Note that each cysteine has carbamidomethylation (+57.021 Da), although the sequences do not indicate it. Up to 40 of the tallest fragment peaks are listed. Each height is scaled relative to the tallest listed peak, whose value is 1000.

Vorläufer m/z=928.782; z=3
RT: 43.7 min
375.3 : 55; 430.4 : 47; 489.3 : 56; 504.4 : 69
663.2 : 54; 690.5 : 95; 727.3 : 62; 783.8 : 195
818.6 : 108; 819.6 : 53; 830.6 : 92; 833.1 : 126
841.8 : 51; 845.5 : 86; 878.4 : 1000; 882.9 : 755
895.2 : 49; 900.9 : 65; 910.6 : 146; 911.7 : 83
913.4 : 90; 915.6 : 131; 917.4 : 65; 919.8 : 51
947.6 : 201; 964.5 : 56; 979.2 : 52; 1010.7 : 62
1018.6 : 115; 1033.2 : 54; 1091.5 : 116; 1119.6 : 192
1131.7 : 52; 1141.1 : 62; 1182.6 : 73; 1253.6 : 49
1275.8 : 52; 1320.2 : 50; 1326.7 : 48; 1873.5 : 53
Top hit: ATEYNNAAEAFAAQ[Deamidated]LVTAEQSVEDLK
Reliability: about even
Lower-ranked matches: ATEYNNAAEAFAAQLVTAEQSVEDLK at M+1, less likely; ATEYNN[Deamidated]AAEAFAAQLVTAEQSVEDLK, less likely; ATEYN[Deamidated]NAAEAFAAQLVTAEQSVEDLK, less likely
Species: Mycobacterium tuberculosis | Neutral mass: 2783.324 Da
Peak assignments (best match):
y3 375.3
y4 504.4
y6 690.5
y7 818.6
y8 947.6
y9 1018.6
y10 1119.6
b9 964.5
b11 1182.6
b12 1253.6
b14^2 727.3
b15^2 783.8
b18^2 919.8
b21^2 1091.5
b22^2 1141.1
b18-18^2 910.6
y7 M+1 819.6

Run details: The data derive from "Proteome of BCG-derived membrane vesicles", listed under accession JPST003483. Species: Mycobacterium tuberculosis variant bovis BCG. Recorded for this sample: strain: BCG; material: membrane vesicles; extract: SDS-PAGE in-gel tryptic digest. Protein digestion was performed with trypsin. MS used: LTQ Orbitrap Velos Pro. Low-resolution MS/MS; allow 0.5 m/z on fragment masses.